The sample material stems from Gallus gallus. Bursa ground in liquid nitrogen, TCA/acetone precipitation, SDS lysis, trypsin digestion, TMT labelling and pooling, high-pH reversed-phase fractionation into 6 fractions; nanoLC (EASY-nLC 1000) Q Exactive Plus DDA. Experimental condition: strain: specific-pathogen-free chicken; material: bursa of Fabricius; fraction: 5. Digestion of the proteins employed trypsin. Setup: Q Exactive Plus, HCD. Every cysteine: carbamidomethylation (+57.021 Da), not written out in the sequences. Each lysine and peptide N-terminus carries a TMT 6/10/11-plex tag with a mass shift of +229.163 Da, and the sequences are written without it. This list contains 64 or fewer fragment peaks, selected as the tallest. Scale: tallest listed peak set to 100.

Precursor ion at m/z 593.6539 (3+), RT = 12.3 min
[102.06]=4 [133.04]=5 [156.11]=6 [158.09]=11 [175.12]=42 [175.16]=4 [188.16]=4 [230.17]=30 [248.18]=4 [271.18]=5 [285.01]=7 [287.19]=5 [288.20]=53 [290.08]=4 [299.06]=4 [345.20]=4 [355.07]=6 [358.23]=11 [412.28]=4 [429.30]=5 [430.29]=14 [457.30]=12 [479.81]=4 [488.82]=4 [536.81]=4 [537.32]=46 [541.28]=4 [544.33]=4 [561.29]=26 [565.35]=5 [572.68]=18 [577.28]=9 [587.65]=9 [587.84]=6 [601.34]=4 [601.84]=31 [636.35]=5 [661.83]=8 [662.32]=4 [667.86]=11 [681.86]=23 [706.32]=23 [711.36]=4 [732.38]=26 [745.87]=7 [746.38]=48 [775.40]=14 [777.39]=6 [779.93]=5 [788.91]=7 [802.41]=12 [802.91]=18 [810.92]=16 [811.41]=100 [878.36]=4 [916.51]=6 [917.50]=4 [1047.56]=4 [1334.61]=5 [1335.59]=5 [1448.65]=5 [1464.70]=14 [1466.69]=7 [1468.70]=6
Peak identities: 175.12 -> y1, 288.20 -> y2, 577.28 -> y4, 706.32 -> y5, 878.36 -> y7, 661.83 -> y9++, 711.36 -> y10++, 287.19 -> b1, 358.23 -> b2, 457.30 -> b3, 544.33 -> b4, 479.81 -> b6++, 537.32 -> b7++, 601.84 -> b8++, 681.86 -> b9++, 746.38 -> b10++, 802.91 -> b11++, 158.09 -> y1-NH3, 271.18 -> y2-NH3, 429.30 -> a3, 587.65 -> prec-H2O+++, 290.08 -> EC internal, 102.06 -> immonium E, 133.04 -> immonium C(cam), 230.17 -> intact tag
Interpretation: GAVSKGDECELR
Match probability: 99%
Mods: only the fixed ones
Chemical formula: C68[13C]8H129N19[15N]2O25S
Monoisotopic mass: 1777.9398 Da
Mass error: +0.0 ppm
Explained intensity: 51%
Backbone bonds with an ion: 11 of 11
Protein's organism: Gallus gallus
Order not shown by the fragments: none